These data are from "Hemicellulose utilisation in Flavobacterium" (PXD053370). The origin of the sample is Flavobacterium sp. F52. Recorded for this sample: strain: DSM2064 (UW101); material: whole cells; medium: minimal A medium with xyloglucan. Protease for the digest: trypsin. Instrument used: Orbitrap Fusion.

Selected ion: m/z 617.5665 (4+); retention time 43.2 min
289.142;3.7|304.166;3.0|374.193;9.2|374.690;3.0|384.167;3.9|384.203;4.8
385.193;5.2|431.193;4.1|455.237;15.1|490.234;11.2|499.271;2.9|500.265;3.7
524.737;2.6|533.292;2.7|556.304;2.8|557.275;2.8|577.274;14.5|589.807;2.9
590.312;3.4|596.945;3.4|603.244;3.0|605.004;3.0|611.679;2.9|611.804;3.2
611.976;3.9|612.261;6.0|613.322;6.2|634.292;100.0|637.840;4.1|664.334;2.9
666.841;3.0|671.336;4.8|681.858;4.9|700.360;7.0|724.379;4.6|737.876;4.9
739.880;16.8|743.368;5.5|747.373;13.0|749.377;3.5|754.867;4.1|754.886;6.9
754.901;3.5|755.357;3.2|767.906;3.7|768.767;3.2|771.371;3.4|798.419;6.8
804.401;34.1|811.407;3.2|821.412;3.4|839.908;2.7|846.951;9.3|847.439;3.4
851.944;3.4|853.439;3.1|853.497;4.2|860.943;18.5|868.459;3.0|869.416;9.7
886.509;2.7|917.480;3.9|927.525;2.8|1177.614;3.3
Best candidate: VFHAPFLDIHPGFELLGSWER - high, 99%
PTMs: none | Theoretical neutral mass: 2466.2485 Da | Bond coverage: 12 of 20 | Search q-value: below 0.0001 | Measured neutral mass: 2466.237 Da | Stretches of unproven order: V1-H3, P5-F6, L7-H10, G12-F13, E20-R21
Matched peaks: 634.292 is y5+; 804.401 is b14++; 860.943 is b15++; 739.880 is b13++; 455.237 is b4+; 577.274 is y4+; 747.373 is y6+; 490.234 is y3+; 374.193 is y6++; 613.322 is precursor-NH3++++; 384.203 is b3+; 431.193 is int(PGFE); 637.840 is b11++; 917.480 is b16++; 289.142 is y4++; 590.312 is y15+++; 851.944 is b15-H2O++; 1177.614 is b10+; 304.166 is y2+